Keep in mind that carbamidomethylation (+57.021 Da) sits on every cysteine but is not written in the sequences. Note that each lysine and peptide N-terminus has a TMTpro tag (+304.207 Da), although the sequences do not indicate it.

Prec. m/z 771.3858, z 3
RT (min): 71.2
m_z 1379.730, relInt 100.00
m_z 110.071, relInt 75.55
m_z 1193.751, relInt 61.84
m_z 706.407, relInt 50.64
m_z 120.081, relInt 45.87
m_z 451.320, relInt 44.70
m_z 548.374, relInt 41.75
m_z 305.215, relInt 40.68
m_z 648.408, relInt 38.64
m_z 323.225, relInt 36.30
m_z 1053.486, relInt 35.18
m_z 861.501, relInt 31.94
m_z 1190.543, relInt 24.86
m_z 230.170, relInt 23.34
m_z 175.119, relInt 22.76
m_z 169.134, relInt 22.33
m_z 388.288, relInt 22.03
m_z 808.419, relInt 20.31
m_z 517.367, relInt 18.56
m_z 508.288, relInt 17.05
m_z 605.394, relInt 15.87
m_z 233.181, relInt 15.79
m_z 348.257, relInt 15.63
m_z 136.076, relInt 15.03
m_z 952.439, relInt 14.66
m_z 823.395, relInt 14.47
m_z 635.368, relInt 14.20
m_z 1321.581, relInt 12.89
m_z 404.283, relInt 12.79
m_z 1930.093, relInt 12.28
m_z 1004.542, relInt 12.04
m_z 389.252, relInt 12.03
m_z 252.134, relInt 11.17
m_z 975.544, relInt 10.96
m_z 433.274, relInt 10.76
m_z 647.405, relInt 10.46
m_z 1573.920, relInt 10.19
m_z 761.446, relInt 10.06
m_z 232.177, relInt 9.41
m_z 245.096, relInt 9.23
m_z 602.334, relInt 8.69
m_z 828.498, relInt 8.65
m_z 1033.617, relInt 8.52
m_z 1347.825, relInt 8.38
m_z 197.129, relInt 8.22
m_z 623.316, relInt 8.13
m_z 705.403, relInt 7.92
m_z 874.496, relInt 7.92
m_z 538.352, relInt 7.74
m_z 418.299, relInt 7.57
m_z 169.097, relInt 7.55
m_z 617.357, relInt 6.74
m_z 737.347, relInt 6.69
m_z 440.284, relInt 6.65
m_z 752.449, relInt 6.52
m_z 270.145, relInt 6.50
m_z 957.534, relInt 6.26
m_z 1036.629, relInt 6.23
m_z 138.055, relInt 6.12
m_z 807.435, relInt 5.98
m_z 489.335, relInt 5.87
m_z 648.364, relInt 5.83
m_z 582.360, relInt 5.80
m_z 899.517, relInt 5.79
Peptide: VIMPM(ox)VMHTEAEDVSFR
Certainty: probable, 95%
Close rivals: nothing close
Modified residues: oxidation on M5
Theoretical neutral mass: 2311.1335 Da
Explained intensity: 33%
Peak labels: {"Imm-H": 110.071, "Imm-F": 120.081, "y1": 175.119, "tag ion": 305.215, "b1": 404.283, "y4": 508.288, "b2": 517.367, "y5": 623.316, "b3": 648.408, "y7": 823.395, "b5-64": 828.498, "y8": 952.439, "y9": 1053.486, "y10": 1190.543, "y11": 1321.581}

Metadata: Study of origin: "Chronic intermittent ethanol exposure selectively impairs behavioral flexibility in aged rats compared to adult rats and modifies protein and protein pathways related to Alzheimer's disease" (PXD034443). The material is from Rattus norvegicus. Recorded for this sample: material: hippocampus; time: aged (70 weeks old at start); tmt mix: ethanol gavage and water gavage rats; fraction: 3. The protease here was trypsin. Run on Q Exactive HF.